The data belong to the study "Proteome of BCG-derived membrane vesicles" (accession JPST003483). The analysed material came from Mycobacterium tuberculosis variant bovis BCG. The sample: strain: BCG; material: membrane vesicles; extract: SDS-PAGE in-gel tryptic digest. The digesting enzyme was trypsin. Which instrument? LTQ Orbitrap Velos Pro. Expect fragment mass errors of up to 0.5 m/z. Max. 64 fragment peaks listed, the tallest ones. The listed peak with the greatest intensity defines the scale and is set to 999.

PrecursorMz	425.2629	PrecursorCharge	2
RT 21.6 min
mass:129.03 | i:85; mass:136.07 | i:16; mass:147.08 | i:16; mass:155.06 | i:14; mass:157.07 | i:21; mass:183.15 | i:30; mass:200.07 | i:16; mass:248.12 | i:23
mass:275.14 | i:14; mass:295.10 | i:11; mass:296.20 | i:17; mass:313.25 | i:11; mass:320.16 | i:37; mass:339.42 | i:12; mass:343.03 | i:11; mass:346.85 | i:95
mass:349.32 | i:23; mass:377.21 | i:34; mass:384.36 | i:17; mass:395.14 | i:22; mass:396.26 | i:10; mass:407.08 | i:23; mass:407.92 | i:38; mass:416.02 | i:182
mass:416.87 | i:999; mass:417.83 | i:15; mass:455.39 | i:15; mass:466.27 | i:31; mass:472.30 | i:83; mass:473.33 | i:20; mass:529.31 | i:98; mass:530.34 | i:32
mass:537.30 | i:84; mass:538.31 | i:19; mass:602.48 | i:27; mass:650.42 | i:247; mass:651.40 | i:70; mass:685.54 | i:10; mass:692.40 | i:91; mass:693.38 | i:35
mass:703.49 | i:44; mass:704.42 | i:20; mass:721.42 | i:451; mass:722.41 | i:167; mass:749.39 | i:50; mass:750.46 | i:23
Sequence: KALAAFTK (confidence 99%)
Modifications: none
Monoisotopic mass: 848.5120 Da
Matched intensity: 44%
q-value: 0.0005
Protein: Bifunctional NAD(P)H-hydrate repair enzyme Nnr (nnr, P9WF11)
Protein's organism: Mycobacterium tuberculosis
Measured neutral mass: 848.511 Da
Order taken from the database: none
Fragment annotation:
  147.08 y1
  248.12 y2
  395.14 y3
  466.27 y4
  537.30 y5
  650.42 y6
  721.42 y7
  602.48 b6
  129.03 y1-H2O
  377.21 y3-H2O
  183.15 b2-NH3
  416.02 precursor-H2O^2
  538.31 y5 isotope
  651.40 y6 isotope
  722.41 y7 isotope